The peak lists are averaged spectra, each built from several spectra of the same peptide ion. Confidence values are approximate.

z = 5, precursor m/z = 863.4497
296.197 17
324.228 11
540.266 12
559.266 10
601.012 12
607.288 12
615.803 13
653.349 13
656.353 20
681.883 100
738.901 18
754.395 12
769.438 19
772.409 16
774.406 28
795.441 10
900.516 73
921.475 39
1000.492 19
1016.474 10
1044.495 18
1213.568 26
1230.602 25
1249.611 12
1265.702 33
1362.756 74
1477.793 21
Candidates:
#1 LTVEDLTGGNFTITN(+0.98)GGVFGSLMSTPIINPPQSAILGMHAIK | 0.55
#2 other | 0.45
Labelled peaks: y_13++ = 681.883, y_13 = 1362.756, y_17++ = 900.516, y_12 = 1265.702, b_12-H2O = 1230.602, y_6 = 656.353, b_10 = 1000.492, y_7 = 769.438, y_14++ = 738.901, b_3-H2O = 296.197, b_7 = 772.409, b_6-H2O = 653.349, b_5-H2O = 540.266, b_7-H2O = 754.395, internal PII = 324.228, y_15++ = 795.441

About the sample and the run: This sample is of Escherichia coli origin. Dissociation method: HCD.